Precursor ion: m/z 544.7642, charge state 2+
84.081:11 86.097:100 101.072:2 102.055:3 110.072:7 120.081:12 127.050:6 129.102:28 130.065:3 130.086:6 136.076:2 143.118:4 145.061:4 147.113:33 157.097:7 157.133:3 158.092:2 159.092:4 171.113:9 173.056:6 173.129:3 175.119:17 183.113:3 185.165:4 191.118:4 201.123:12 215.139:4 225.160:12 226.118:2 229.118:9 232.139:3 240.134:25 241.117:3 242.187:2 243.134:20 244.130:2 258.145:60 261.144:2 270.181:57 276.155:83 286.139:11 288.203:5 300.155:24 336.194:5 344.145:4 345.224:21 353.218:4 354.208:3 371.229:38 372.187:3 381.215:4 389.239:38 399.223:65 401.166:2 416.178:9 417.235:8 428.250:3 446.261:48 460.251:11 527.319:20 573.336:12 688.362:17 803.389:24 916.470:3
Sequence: GDLDDLDGLR, very strong
Modifications: none; Formula: C44H73N13O19; Precursor error: -0.7 ppm; Explained intensity: 38%; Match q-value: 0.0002; Observed mass: 1087.514 Da; Residues whose order the peaks leave open: G1-D2
Labelled peaks:
imm L/I 86.10
internal LDGL 399.22
a3 258.15
y7 803.39
y3 345.22
y6 688.36
y1 175.12
y5 573.34
b3 286.14
y4 460.25
b2 173.06
y2 288.20
internal DLD 344.15
a2 145.06
y8 916.47
y1-NH3 158.09
b4 401.17

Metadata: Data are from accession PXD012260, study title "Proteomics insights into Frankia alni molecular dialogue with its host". The specimen is from Frankia alni ACN14a. Recorded for this sample: strain: ACN14a. Enzyme used for proteolysis: trypsin. Run on Q Exactive.